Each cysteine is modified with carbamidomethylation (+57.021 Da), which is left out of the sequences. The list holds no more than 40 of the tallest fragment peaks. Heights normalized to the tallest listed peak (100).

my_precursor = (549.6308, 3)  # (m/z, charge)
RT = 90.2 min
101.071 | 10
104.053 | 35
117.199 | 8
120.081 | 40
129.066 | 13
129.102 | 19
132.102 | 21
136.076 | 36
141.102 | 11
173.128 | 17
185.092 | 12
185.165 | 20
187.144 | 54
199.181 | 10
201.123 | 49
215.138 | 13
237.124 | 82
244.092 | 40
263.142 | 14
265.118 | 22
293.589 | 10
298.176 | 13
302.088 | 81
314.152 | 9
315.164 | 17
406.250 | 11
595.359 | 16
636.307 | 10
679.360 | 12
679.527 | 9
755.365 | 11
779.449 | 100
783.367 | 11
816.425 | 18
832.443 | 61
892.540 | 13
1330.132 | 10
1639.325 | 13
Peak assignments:
- 406.250: y3
- 779.449: y6
- 892.540: y7
- 595.359: y10^2
- 129.066: b2
- 244.092: b3
- 755.365: b8
- 129.102: y1-H2O
- 101.071: a2
- 298.176: PSI internal
- 104.053: imm. M
- 136.076: imm. Y
Likeliest peptide: AGDVDPSIIPYLMKK
Est. probability: 90%
Alternative assignments: n/a
Mods: none | Molecular formula: C75H123N17O22S | Calculated monoisotopic mass: 1645.8749 Da | Precursor mass error: -2.6 ppm | Matched intensity: 33% | Bond coverage: 6 of 14 | Residues whose order the peaks leave open: A1-G2, V4-D5, P6-I8, P10-L12, M13-K15

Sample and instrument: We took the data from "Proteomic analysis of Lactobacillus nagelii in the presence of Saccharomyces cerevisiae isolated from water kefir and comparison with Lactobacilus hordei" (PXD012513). Label-free proteomics of water kefir lactic acid bacteria (Lactobacillus nagelii and Lactobacillus hordei) grown alone or in co-culture with Saccharomyces cerevisiae, to predict metabolic exchange between bacteria and yeast. Cultures were grown in water kefir medium for 10 h in triplicate; this dataset holds a single-culture L. hordei run. Sample conditions: organism: Liquorilactobacillus hordei; strain: TMW 1.1822; material: whole culture cells; treatment: none (single culture); time: 10 hour; medium: water kefir medium. Proteins were proteolysed with trypsin. Spectra were recorded on Q Exactive HF using HCD fragmentation.